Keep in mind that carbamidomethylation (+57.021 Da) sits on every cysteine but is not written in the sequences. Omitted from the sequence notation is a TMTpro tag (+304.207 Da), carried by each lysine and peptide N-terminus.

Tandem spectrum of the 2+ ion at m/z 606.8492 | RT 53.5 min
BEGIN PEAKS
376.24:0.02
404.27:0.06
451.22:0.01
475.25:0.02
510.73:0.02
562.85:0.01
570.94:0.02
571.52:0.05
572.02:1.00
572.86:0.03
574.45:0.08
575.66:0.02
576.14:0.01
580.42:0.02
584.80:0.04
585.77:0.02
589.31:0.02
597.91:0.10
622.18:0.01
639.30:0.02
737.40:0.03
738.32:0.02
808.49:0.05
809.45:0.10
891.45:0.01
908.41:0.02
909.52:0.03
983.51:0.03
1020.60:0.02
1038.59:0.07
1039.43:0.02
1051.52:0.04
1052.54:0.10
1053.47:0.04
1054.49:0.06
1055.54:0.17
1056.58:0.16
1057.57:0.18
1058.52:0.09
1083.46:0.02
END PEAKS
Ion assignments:
| m/z | ion |
|---|---|
| 809.45 | y7 |
| 404.27 | b1 +V |
| 475.25 | b2 +A |
| 574.45 | b3 +V |
| 737.40 | b4 +Y |
| 808.49 | b5 +A |
| 909.52 | b6 +T |
| 1038.59 | b7 +E |
| 1020.60 | b7-H2O |
| 376.24 | a1 |
| 597.91 | p-H2O++ |
| 1039.43 | b7 iso1 |
Peptide matches: {"VAVYATER": "very high"}
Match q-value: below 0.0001 | Species: Streptomyces formicae | Measured neutral mass: 1211.684 Da

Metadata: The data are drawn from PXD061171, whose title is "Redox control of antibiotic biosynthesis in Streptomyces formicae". The sample was sourced from Streptomyces formicae. Conditions of this sample: material: whole-cell biomass; medium: SFM agar; time: 5 days growth. The proteins had been digested by trypsin. Data were collected with CID fragmentation on Orbitrap Eclipse. Fragment m/z values are accurate only to about 0.5.